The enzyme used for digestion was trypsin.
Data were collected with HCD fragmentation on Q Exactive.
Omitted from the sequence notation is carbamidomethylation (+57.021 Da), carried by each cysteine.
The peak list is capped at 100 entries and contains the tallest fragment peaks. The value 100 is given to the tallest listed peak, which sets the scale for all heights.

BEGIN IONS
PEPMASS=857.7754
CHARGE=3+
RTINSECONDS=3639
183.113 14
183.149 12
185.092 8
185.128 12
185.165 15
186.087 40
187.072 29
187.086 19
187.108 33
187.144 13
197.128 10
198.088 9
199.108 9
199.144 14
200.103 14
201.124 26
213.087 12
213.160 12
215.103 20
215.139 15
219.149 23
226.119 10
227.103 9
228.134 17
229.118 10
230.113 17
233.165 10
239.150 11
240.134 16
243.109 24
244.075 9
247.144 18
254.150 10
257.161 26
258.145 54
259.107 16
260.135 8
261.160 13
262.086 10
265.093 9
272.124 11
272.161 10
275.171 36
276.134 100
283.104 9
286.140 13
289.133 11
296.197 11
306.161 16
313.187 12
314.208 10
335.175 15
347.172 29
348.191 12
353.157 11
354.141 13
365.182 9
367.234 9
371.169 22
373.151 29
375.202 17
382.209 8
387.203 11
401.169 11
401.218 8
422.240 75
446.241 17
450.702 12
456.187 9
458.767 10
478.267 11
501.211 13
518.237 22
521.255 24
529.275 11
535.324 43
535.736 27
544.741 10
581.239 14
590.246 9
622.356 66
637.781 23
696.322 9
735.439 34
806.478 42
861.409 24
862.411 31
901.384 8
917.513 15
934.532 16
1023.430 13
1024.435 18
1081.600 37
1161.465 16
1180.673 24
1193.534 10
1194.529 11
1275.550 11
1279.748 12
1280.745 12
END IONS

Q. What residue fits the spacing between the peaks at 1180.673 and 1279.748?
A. The spacing of 99.075 matches valine (V), whose residue mass is 99.068.

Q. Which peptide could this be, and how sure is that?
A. {"ANGQFGNTQCTIVVFQALSLFQK": 0.99}

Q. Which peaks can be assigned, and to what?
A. b2 at 186.087, b3 at 243.109, ALS-H2O internal at 254.150, y2-H2O at 257.161, y2-NH3 at 258.145, ALS internal at 272.161, y2 at 275.171, TIV-H2O internal at 296.197, QAL internal at 313.187, TIV internal at 314.208, FQA internal at 347.172, SLF internal at 348.191, b4-H2O at 353.157, b4-NH3 at 354.141, b4 at 371.169, VFQ internal at 375.202, y3 at 422.240, VFQA internal at 446.241, y8-H2O 2+ at 458.767, b5-NH3 at 501.211, b5 at 518.237, y4 at 535.324, y5 at 622.356, y6 at 735.439, y7 at 806.478, b9-NH3 at 901.384, y8-NH3 at 917.513, y8 at 934.532, y9 at 1081.600, b11-H2O at 1161.465, y10 at 1180.673, b12-NH3 at 1275.550, y11 at 1279.748, y11 isotope at 1280.745